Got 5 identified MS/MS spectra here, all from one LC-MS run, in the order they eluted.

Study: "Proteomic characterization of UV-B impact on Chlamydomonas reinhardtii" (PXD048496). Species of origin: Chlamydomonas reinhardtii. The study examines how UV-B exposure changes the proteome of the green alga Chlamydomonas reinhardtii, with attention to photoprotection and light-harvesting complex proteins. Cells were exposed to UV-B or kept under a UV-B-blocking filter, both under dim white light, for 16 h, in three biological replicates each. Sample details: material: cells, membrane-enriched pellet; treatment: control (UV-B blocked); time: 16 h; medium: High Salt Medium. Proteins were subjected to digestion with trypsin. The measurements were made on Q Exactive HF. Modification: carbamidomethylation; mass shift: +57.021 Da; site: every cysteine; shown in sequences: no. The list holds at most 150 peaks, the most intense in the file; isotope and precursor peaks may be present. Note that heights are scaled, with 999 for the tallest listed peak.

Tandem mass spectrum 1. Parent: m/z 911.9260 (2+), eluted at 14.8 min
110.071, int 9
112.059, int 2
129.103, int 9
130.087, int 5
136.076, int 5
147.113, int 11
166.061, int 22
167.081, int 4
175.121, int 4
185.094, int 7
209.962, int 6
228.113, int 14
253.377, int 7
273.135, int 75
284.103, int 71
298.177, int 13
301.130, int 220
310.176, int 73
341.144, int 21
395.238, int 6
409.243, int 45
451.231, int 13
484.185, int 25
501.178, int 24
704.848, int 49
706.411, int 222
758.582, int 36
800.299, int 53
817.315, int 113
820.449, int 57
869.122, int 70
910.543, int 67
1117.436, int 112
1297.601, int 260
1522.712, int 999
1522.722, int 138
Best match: YHPQDCTTNPSLVYK
Posterior probability: 99%
Mods: only the fixed ones
Elemental formula: C80H119N21O26S
Theoretical neutral mass: 1821.8356 Da
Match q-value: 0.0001
From protein: Transaldolase (CHLRE_01g032650v5, A0A2K3E6V1)
Residues: 79-93
Precursor neutral mass: 1821.837 Da
Explained peaks:
- 147.11: y1+ +K
- 310.18: y2+ +Y
- 409.24: y3+ +V
- 706.41: y6+ +PSL
- 820.45: y7+ +N
- 1297.60: y11+
- 1522.72: y13+ +PQ
- 301.13: b2+ +YH
- 1117.44: b9+
- 129.10: y1-H2O+
- 130.09: y1-NH3+
- 273.14: a2+
- 167.08: internal PS-H2O
- 185.09: internal PS
- 298.18: internal PSL
- 341.14: internal PQD
- 501.18: internal PQDC
- 110.07: imm. H
- 136.08: imm. Y

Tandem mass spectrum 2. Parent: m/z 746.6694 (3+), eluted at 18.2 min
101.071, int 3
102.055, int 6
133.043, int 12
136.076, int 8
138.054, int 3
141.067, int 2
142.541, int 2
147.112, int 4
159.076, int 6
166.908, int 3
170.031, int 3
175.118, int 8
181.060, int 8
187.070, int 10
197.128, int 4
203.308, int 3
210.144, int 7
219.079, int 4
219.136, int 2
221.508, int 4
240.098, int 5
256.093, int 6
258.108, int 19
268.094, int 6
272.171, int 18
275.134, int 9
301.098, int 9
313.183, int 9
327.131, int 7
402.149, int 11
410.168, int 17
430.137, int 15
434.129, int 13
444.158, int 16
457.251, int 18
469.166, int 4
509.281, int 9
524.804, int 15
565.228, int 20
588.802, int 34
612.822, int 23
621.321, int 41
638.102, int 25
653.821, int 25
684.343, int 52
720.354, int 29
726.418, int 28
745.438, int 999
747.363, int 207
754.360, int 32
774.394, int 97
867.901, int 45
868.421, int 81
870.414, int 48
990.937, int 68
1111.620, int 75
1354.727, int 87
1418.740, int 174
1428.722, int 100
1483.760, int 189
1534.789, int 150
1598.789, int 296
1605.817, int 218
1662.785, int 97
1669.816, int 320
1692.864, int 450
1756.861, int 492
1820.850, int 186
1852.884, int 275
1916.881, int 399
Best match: AGECSADELERM[Oxidation]M[Oxidation]GIVANPR
Posterior probability: 99%
Mods: oxidation on M12 and oxidation on M13
Elemental formula: C88H148N28O34S3
Theoretical neutral mass: 2236.9875 Da
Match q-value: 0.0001
Precursor neutral mass: 2236.986 Da
Explained peaks:
- 175.12: y1+ +R
- 272.17: y2+ +P
- 457.25: y4+ +AN
- 726.42: y7+ +GIV
- 588.80: y10++ +RM[Oxidation]M[Oxidation]
- 1418.74: y12+ +LE
- 774.39: y13++ +E
- 1662.79: y14+ +D
- 1820.85: y16+ +SA
- 990.94: y17++ +C
- 258.11: b3+ +AGE
- 1354.73: y12-CH4SO+
- 1483.76: y13-CH4SO+
- 1598.79: y14-CH4SO+
- 1669.82: y15-CH4SO+
- 1756.86: y16-CH4SO+
- 1916.88: y17-CH4SO+
- 240.10: b3-H2O+
- 101.07: a2+
- 102.06: imm. E
- 133.04: imm. C(cam)

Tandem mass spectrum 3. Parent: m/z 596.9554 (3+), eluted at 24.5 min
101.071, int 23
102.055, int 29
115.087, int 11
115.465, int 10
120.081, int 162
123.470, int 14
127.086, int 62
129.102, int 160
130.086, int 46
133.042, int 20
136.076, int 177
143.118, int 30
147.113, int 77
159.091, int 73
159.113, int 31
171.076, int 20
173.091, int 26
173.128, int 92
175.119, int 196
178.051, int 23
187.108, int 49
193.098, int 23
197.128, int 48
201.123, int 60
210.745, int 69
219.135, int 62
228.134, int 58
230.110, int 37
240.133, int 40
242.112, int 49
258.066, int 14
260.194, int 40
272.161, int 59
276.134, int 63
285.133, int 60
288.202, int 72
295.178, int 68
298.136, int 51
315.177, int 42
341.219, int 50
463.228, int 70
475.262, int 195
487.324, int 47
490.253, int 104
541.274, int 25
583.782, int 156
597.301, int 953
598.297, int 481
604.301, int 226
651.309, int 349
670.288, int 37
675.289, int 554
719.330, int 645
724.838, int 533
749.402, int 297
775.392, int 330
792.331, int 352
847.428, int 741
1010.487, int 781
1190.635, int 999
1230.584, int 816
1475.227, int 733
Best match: GPSVFAGYYKDEAQTR
Posterior probability: 99%
Mods: none
Elemental formula: C80H117N21O26
Theoretical neutral mass: 1787.8479 Da
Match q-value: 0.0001
Precursor neutral mass: 1787.844 Da
Explained peaks:
- 175.12: y1+ +R
- 475.26: y4+ +AQT
- 604.30: y5+ +E
- 719.33: y6+ +D
- 847.43: y7+ +K
- 1010.49: y8+ +Y
- 1230.58: y10+ +GY
- 651.31: y11++ +A
- 724.84: y12++ +F
- 242.11: b3+ +GPS
- 541.27: b6-H2O+
- 127.09: a2+
- 159.11: internal SV-CO
- 187.11: internal SV
- 276.13: internal FAG
- 101.07: imm. Q
- 102.06: imm. E
- 120.08: imm. F
- 136.08: imm. Y

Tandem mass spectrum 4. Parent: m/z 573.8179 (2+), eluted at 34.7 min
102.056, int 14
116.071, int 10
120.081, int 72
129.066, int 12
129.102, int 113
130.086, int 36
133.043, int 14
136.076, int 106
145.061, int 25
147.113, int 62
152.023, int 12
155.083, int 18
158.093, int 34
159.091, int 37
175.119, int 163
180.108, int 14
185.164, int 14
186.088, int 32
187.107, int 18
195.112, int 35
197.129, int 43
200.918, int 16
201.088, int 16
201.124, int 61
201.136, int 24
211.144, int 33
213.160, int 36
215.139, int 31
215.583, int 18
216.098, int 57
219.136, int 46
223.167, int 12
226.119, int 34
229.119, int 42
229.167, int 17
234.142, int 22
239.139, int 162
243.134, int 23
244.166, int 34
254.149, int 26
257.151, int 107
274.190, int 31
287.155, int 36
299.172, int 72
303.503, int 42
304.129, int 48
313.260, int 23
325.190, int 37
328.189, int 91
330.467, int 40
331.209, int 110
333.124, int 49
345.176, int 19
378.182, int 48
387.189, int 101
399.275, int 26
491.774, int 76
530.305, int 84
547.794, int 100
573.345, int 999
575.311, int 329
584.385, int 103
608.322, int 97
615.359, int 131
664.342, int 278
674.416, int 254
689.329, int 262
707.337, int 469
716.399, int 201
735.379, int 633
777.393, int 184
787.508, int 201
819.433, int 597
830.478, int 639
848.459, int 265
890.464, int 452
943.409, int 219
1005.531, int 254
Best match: IGQLAFADGVR
Posterior probability: 99%
Mods: none
Elemental formula: C51H83N15O15
Theoretical neutral mass: 1145.6193 Da
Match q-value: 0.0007
From protein: Uncharacterized protein (CHLRE_06g295600v5, A0A2K3DQK0)
Residues: 137-147
Precursor neutral mass: 1145.621 Da
Explained peaks:
- 175.12: y1+ +R
- 274.19: y2+ +V
- 331.21: y3+ +G
- 664.34: y6+ +FAD
- 735.38: y7+ +A
- 848.46: y8+ +L
- 299.17: b3+ +IGQ
- 158.09: y1-NH3+
- 120.08: imm. F

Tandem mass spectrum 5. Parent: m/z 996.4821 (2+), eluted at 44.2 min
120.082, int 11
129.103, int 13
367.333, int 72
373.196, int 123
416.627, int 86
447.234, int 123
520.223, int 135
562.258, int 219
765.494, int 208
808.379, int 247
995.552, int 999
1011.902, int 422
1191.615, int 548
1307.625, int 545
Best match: LVCAGGQDGVVQVFDANSR
Posterior probability: 90%
Mods: only the fixed ones
Elemental formula: C83H134N26O29S
Theoretical neutral mass: 1990.9531 Da
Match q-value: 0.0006
From protein: U3 small nucleolar RNA-associated protein 15 C-terminal domain-containing protein (CHLRE_03g196850v5, A0A2K3DYQ4)
Residues: 99-117
Precursor neutral mass: 1990.950 Da
Explained peaks:
- 447.23: y4+
- 562.26: y5+ +D
- 808.38: y7+ +VF
- 1191.62: y11+
- 373.20: b3+ +LVC
- 120.08: imm. F